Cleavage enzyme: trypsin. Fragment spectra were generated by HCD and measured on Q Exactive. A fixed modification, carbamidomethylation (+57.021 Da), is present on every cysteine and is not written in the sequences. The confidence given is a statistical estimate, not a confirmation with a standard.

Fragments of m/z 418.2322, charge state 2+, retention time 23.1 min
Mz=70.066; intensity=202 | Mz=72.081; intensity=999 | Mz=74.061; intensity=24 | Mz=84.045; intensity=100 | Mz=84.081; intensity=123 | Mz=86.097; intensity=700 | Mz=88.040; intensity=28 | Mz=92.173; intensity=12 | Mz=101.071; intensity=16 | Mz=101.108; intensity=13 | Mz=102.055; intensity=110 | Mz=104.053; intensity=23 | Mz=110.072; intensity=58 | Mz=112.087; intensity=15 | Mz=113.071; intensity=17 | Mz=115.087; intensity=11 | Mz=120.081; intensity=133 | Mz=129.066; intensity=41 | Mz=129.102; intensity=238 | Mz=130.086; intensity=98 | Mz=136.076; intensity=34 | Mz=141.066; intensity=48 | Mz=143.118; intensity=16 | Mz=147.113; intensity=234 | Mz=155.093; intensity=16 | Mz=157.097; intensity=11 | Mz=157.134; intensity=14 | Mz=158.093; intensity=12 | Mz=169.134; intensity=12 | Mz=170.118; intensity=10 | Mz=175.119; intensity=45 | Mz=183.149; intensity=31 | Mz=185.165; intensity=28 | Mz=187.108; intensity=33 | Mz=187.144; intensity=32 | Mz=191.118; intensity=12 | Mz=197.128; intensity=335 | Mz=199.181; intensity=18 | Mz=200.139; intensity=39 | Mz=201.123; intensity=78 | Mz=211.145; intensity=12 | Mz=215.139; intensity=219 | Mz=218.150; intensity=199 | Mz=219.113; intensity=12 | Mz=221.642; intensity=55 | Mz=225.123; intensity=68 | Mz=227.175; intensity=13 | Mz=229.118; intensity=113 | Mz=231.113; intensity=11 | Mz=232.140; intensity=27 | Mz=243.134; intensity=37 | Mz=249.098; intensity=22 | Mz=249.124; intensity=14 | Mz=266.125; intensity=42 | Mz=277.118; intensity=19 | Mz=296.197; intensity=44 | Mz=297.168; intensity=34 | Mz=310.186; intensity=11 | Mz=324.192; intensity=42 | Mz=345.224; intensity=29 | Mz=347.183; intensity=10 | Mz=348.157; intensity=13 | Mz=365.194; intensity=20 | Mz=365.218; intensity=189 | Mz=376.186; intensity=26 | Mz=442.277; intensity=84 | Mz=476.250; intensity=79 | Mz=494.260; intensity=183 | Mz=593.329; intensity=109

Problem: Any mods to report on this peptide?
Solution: None.

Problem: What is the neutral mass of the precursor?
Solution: Take the m/z, subtract 1.00728, multiply what remains by 2, and you get 834.450 Da.

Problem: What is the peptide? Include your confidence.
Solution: ELVEFAK - confident

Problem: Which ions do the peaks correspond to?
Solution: 147.113 is y(1) | 218.150 is y(2) | 365.218 is y(3) | 494.260 is y(4) | 593.329 is y(5) | 297.168 is y(5) 2+ | 243.134 is b(2) | 129.102 is y(1)-H2O | 130.086 is y(1)-NH3 | 200.139 is y(2)-H2O | 201.123 is y(2)-NH3 | 476.250 is y(4)-H2O | 225.123 is b(2)-H2O | 324.192 is b(3)-H2O | 102.055 is a(1) | 215.139 is a(2) | 191.118 is int(FA-CO) | 219.113 is int(FA) | 229.118 is int(VE) | 249.124 is int(EF-CO) | 277.118 is int(EF) | 348.157 is int(EFA) | 376.186 is int(VEF) | 72.081 is imm(V) | 84.045 is imm(E-H2O) | 84.081 is imm(K-NH3) | 86.097 is imm(L/I) | 101.108 is imm(K) | 120.081 is imm(F)

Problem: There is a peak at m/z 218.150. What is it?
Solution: m/z 218.150 is labelled y(2), which refers to the last 2 residues (AK), charge 1+.

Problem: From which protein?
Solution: DUF3622 domain-containing protein (VSAL_I0756, B6EH14), residues 50 to 56.